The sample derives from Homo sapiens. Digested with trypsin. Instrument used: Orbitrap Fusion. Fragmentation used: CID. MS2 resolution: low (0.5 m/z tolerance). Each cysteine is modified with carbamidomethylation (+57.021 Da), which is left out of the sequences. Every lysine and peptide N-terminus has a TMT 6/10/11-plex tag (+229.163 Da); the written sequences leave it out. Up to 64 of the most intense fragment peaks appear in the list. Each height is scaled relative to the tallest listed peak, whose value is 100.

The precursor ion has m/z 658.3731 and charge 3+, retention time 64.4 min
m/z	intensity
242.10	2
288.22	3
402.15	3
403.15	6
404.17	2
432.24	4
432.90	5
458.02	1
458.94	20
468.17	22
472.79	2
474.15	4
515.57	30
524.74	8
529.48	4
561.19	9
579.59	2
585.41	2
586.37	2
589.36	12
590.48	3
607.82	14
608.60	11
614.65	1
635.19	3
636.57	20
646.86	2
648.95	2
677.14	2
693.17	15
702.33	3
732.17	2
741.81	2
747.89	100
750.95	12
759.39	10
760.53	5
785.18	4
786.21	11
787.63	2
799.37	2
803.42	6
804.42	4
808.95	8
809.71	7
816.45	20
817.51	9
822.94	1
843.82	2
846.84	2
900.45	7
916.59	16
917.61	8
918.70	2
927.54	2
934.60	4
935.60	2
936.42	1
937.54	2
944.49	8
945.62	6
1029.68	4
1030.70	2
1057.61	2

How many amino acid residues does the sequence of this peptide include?
Its length is 16 residues.

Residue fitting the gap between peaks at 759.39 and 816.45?
It works out to 57.06, which fits glycine (G) (residue mass 57.02).

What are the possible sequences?
QNLFAIIQGGLDADLR
Assignment confidence: secure

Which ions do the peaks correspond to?
b7 2+ (515.57) | b6 2+ (458.94) | b10 2+ (636.57) | y8 (816.45) | b6 (916.59) | b11 2+ (693.17) | b9 2+ (607.82) | y5 (589.36) | b13 2+ (786.21) | y7 (759.39) | y8 iso1 (817.51) | y9 (944.49) | b6 iso1 (917.61) | y3 (403.15) | b5 (803.42) | y7 iso1 (760.53) | y10 2+ (529.48) | y4 (474.15) | b7 (1029.68) | y5 iso1 (590.48) | y2 (288.22) | y6 (702.33) | y9 2+ (472.79) | b3 (585.41) | y10 (1057.61) | b7 iso1 (1030.70) | y3 iso1 (404.17)